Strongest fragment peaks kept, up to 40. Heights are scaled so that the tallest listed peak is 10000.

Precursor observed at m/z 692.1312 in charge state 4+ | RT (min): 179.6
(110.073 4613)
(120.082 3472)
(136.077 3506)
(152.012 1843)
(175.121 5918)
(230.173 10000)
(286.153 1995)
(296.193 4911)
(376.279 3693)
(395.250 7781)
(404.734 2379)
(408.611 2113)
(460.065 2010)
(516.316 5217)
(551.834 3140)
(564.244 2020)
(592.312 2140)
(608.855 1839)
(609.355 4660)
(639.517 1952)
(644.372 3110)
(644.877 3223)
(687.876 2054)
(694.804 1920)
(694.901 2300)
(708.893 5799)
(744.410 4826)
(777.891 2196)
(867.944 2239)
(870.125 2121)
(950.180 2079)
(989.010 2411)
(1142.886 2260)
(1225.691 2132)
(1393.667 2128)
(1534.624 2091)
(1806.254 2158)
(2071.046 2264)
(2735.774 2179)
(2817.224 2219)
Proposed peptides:
1) [+229.1629]-K[+229.1629]SDLEANAEALTQETDFLRR (prob. 90%)
Modified residues: a TMT 6/10/11-plex tag on the N-terminus and a TMT 6/10/11-plex tag on K1
Chemical formula: C113[13C]8H199N31[15N]2O40
Monoisotopic mass: 2764.4761 Da
Cleavages seen: 9 of 19
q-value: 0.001
Precursor neutral mass: 2764.496 Da
Order not shown by the fragments: K1-D3, L4-E5, L11-D16, F17-R19
Fragment assignments:
120.082	Imm-F
175.121	y(1)
230.173	intact tag
296.193	y(4)++
395.250	b(3)++
516.316	b(5)++
551.834	b(6)++
608.855	b(7)++
644.372	b(8)++
644.877	b(8)++ isotope
687.876	precursor-NH3++++
708.893	b(9)++
744.410	b(10)++
867.944	y(15)++
989.010	y(17)++

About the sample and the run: Conditions of this sample: organism: Mus musculus; material: skin; treatment: vehicle (propylene glycol, ethanol, water); time: 1 week; fraction: 4. The proteins had been digested by trypsin. Spectra were recorded on Q Exactive using HCD fragmentation.